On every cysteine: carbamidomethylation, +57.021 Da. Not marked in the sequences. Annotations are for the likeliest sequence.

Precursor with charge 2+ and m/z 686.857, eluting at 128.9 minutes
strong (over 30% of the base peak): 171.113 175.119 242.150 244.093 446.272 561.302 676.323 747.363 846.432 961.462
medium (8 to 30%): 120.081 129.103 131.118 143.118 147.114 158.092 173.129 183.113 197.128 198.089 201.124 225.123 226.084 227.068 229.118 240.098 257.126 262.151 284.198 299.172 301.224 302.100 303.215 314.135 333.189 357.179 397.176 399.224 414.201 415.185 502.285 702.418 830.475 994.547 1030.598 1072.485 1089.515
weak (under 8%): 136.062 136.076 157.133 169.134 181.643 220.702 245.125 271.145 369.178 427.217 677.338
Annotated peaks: y_7 = 747.363, y_9 = 961.462, y_4 = 446.272, y_5 = 561.302, y_8 = 846.432, b_2 = 171.113, LQ internal = 242.150, y_1 = 175.119, y_6 = 676.323, QD internal = 244.093, y_10-NH3 = 1072.485, a_2 = 143.118, y_10 = 1089.515, GLQ internal = 299.172, y_3 = 333.189, b_3 = 284.198, ADD internal = 302.100, DL-CO internal = 201.124, GLQD internal = 414.201, LQD internal = 357.179, ADDL internal = 415.185, y_1-NH3 = 158.092, DL internal = 229.118, y_2 = 262.151, y_2-NH3 = 245.125
Shortlist:
1) LGLQDVADDLASR | 99%
Modified residues: none | Monoisotopic mass: 1371.6994 Da | Bonds covered: 11 of 12 | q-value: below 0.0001 | Observed mass: 1371.699 Da

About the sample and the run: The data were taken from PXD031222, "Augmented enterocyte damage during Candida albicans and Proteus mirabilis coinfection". Organisms in this study: Candida albicans and Proteus mirabilis HI4320. Sample details: strain: HI4320; medium: KBM cell culture medium; treatment: none (unconditioned medium); time: 5 h. Peptides were generated by digestion with trypsin. Measurements were performed with Q Exactive HF as the instrument.